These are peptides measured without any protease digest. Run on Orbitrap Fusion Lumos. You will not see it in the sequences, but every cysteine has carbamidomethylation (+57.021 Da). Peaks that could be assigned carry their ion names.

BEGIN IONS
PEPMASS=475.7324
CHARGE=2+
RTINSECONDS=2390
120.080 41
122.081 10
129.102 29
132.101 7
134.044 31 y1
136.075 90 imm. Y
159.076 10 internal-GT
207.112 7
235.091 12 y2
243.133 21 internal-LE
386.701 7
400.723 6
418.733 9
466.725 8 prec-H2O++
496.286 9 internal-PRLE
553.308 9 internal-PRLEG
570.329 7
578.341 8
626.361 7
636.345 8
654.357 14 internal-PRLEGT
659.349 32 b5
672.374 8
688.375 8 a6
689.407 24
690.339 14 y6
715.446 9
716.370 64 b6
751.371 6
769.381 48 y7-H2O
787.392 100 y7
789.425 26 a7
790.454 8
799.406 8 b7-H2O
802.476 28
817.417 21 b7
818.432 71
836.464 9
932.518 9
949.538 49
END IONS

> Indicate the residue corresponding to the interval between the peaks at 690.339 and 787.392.
Here the gap is 97.053, a match for proline (P) with its residue mass of 97.053.

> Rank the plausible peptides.
YPRLEGTD (0.99)

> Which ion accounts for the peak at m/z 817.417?
m/z 817.417 is assigned as b7, that is, the first 7 residues (YPRLEGT), charge 1+.